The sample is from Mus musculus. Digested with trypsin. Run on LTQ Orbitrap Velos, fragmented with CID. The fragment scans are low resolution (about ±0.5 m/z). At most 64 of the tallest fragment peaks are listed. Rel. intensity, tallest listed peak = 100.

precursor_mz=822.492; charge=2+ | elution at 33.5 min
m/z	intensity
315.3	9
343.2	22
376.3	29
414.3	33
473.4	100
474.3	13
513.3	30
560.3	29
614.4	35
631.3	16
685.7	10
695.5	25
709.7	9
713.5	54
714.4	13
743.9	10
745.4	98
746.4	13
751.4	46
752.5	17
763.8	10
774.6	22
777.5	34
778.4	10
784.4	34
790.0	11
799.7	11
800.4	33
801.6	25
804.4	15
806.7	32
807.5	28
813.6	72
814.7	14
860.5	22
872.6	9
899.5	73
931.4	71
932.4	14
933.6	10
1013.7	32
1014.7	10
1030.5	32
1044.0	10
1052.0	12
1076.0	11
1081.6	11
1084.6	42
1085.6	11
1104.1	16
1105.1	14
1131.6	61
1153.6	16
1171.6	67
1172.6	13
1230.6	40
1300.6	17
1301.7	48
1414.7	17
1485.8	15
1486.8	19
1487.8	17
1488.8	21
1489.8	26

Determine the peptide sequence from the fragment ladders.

Precursor at m/z 822.492 and 2+, hence neutral mass 1642.969 Da.

In the y series, reading runs from the C-terminus and begins at water plus a proton (19.018):
y1 376.3: +357.3 = K(+229.16)
y2 473.4: +97.1 = P
y3 560.3: +86.9 = S
y4 631.3: +71.0 = A
y5 745.4: +114.1 = N
y6 860.5: +115.1 = D
y7 931.4: +70.9 = A
y8 1030.5: +99.1 = V
y9 1131.6: +101.1 = T
y10 1230.6: +99.0 = V
y11 1301.7: +71.1 = A
The whole peptide (MH+) lies 342.3 above the last y ion, matching L/I with the terminal +229.16

b fragments, read from the N-terminus, starting with one proton (1.007):
b1 343.2: +342.2 = L/I with the terminal +229.16
b2 414.3: +71.1 = A
b3 513.3: +99.0 = V
b4 614.4: +101.1 = T
b5 713.5: +99.1 = V
b6 784.4: +70.9 = A
b7 899.5: +115.1 = D
b8 1013.7: +114.2 = N
b9 1084.6: +70.9 = A
b10 1171.6: +87.0 = S
Beyond the last b ion, up to the whole peptide (MH+, less water): 454.4 = a gap that fits K(+229.16) + P (order open)

Match: (+229.16)-IAVTVADNASPK(+229.16), calculated mass 1642.966 Da. The steps do not tell L from I, so the letters chosen there are not shown by the ladders.

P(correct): 99%
Assignments:
ion	m/z
y2	473.4
y5	745.4
b7	899.5
parent-H2O 2+	813.6
y7	931.4
b10	1171.6
y9	1131.6
b5	713.5
y11	1301.7
b9	1084.6
y10	1230.6
b4	614.4
b6	784.4
b2	414.3
b8	1013.7
y8	1030.5
b3	513.3
y1	376.3
y3	560.3
b5-H2O	695.5
y6	860.5
b1	343.2
b10-H2O	1153.6
y4	631.3
y7 13C	932.4
y5 13C	746.4
b10 13C	1172.6
y2 13C	474.3
b5 13C	714.4
b9 13C	1085.6
b8 13C	1014.7
a1	315.3